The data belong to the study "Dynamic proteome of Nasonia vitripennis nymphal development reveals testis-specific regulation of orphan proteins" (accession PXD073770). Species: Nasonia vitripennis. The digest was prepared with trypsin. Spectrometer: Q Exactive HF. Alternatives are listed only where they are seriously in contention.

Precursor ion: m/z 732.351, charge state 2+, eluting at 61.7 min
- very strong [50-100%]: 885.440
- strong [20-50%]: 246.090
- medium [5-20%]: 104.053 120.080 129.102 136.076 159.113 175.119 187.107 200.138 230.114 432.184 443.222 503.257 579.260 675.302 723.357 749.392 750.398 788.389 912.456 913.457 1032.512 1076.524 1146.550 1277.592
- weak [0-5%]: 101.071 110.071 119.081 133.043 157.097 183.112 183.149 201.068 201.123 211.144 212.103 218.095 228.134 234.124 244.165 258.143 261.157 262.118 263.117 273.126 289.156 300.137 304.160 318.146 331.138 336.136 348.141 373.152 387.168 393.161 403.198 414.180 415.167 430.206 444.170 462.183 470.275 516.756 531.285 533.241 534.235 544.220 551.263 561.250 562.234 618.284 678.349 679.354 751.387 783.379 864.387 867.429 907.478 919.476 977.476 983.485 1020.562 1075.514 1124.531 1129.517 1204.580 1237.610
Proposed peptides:
* SVMNFPIGDQAER (high, 99%)
Modifications: none
Formula: C62H98N18O21S
Calculated monoisotopic mass: 1462.6875 Da
Bond coverage: 10 of 12
Order taken from the database: S1-V2, Q10-A11
Ion assignments:
175.119,y1 +R
304.160,y2 +E
503.257,y4 +QA
618.284,y5 +D
675.302,y6 +G
788.389,y7 +I
885.440,y8 +P
443.222,y8++
1032.512,y9 +F
516.756,y9++
1146.550,y10 +N
1277.592,y11 +M
187.107,b2 +SV
318.146,b3 +M
432.184,b4 +N
579.260,b5 +F
867.429,y8-H2O
1129.517,y10-NH3
300.137,b3-H2O
414.180,b4-H2O
415.167,b4-NH3
561.250,b5-H2O
562.234,b5-NH3
159.113,a2
551.263,a5
183.149,int. PI-CO
211.144,int. PI
218.095,int. MN-CO
234.124,int. NF-CO
246.090,int. MN
262.118,int. NF
393.161,int. MNF
444.170,int. DQAE
101.071,Q immonium
104.053,M immonium
120.080,F immonium
Probable co-eluting peptide: GVTQYYAFVQER, charge 2, m/z 730.86; its peaks: b2 157.097, b3 258.143, y4 531.285, y6 749.392, y7 912.456, y8 1075.514